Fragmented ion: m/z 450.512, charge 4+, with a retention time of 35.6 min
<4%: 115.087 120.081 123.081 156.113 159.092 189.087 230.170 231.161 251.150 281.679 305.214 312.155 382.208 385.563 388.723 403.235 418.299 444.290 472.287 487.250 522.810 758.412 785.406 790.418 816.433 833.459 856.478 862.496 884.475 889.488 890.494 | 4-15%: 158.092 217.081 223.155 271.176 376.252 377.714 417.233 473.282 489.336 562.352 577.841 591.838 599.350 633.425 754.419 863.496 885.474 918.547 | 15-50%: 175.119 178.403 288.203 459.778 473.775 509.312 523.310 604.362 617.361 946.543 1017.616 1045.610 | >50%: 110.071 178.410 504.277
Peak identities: 175.12 y1 +R, 288.20 y2 +L, 504.28 y4 +SE, 617.36 y5 +I, 754.42 y6 +H, 377.71 y6^2, 231.16 b1^2 +(tmtpro)-R, 388.72 b3^2 +WE, 833.46 b4 +G, 417.23 b4^2, 946.54 b5 +L, 473.78 b5^2, 1045.61 b6 +V, 523.31 b6^2, 591.84 b7^2 +H, 158.09 y1-NH3, 271.18 y2-NH3, 487.25 y4-NH3, 599.35 y5-H2O, 816.43 b4-NH3, 918.55 a5, 1017.62 a6, 189.09 int(SE-CO), 217.08 int(SE), 223.16 int(HI-CO), 251.15 int(HI), 110.07 immonium H, 159.09 immonium W, 305.21 tag ion
First choice: (tmtpro)-RWEGLVHISELR
Estimated probability: 99%
Also possible: -
Bond coverage: 9 of 11
Observed mass: 1798.019 Da

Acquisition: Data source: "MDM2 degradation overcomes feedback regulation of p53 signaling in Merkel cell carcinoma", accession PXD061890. Sample origin: Homo sapiens. Digested with trypsin. Fragment spectra were generated by HCD and measured on Orbitrap Fusion Lumos.